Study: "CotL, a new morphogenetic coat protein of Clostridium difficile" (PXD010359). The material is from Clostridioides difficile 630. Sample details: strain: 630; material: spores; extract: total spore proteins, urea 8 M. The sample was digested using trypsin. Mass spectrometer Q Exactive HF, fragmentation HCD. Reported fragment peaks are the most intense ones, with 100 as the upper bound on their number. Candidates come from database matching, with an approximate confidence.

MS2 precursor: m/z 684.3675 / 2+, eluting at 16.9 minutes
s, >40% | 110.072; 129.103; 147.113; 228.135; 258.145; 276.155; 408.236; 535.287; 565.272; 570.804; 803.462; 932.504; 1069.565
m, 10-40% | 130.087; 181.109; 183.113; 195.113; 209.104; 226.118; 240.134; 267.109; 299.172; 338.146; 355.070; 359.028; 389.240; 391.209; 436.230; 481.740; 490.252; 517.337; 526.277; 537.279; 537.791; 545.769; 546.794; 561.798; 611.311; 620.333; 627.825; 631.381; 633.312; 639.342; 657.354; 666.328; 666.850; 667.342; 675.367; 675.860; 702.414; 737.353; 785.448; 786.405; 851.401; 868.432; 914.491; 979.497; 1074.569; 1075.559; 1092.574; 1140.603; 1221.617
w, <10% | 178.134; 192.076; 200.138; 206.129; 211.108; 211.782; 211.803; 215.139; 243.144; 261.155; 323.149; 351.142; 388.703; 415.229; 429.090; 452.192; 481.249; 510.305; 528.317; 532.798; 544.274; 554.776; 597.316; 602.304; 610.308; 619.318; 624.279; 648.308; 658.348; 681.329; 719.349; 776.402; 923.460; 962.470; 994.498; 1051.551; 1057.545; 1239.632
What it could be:
- LNAHETANKLEK [almost certain, 99%]
Modifications: none
Calculated mass: 1366.7205 Da
Share of listed intensity explained: 79%
Bonds covered: 11 of 11
Protein: Isoleucine--tRNA ligase (ileS, Q182V2)
Assigned peaks:
ion	m/z
y8	932.504
y9^2+	535.287
y1-H2O	129.103
y7	803.462
Imm-H	110.072
b2	228.135
y2-H2O	258.145
y10^2+	570.804
y2	276.155
y1	147.113
a4	408.236
y9	1069.565
b5	565.272
y3	389.240
y11^2+	627.825
b4	436.230
precursor-NH3^2+	675.860
b10-H2O	1074.569
b8	851.401
int. AH	209.104
b11^2+	611.311
precursor-H2O^2+	675.367
y1-NH3	130.087
b9	979.497
y10	1140.603
y6	702.414
b7	737.353
int. HE	267.109
y8-H2O	914.491
b10^2+	546.794
b10-NH3	1075.559
int. AH-CO	181.109
y9-H2O^2+	526.277
b6	666.328
b3	299.172
b10-H2O^2+	537.791
b11	1221.617
int. AHE	338.146
y5	631.381
b9-NH3^2+	481.740
y10-H2O^2+	561.798
y4	517.337
a5	537.279
b10	1092.574
b9^2+	490.252
y7-H2O	785.448
b2-NH3	211.108
b7-H2O	719.349
int. NK	243.144
b6-H2O	648.308
b11-H2O^2+	602.304
b9-H2O^2+	481.249
y11-NH3^2+	619.318
b9-NH3	962.470
a2	200.138
int. NAH	323.149
y9-H2O	1051.551
int. NAHE	452.192
int. TANK	415.229